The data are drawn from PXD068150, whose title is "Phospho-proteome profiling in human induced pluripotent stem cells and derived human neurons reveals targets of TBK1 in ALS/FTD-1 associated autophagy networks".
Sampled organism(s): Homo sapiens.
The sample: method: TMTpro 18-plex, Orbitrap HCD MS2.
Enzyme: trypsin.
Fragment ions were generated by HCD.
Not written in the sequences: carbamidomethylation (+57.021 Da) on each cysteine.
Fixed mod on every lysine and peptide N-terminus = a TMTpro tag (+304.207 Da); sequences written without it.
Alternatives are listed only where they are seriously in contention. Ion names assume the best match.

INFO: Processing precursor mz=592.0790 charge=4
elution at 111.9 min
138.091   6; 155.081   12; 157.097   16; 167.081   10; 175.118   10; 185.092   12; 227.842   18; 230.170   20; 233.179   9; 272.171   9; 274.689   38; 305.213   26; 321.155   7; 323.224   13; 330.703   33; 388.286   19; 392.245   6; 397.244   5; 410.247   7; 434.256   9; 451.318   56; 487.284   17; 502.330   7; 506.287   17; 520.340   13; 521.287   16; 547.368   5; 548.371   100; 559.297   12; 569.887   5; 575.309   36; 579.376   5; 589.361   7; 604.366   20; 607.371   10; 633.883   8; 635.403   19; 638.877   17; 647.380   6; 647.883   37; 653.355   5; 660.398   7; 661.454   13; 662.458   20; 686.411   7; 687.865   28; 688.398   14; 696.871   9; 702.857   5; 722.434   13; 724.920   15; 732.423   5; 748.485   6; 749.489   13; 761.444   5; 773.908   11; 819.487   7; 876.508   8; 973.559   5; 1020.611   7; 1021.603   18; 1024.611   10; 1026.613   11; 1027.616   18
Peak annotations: 548.37 = y2, 451.32 = y1, 274.69 = y2++, 647.88 = b7-H3PO4++, 575.31 = b3-H3PO4, 687.87 = b7-H2O++, 305.21 = tag ion, 604.37 = b6-H3PO4++, 635.40 = y3, 487.28 = y7++, 506.29 = b2, 157.10 = internal SP-CO, 724.92 = b9-H3PO4++, 688.40 = b4-H3PO4, 722.43 = y4, 520.34 = internal SK, 185.09 = internal SP, 155.08 = internal PG, 773.91 = b9++, 607.37 = internal SKS, 167.08 = internal SP-H2O, 696.87 = b7++, 876.51 = y6, 410.25 = y5++, 502.33 = internal SK-H2O, 819.49 = y5, 589.36 = internal SKS-H2O, 392.25 = b1, 653.36 = b6++, 973.56 = y7
First choice: SNS(+79.97)ISKSPGPSSPK
Confidence: 90%
Other candidates: SNSIS(+79.97)KSPGPSSPK (5%)
Same sequence; the site is what is uncertain.
Mods: phosphorylation on S3
Precursor error: -0.1 ppm
Backbone bonds with an ion: 10 of 13
Organism: Homo sapiens
Order not shown by the fragments: S3-K6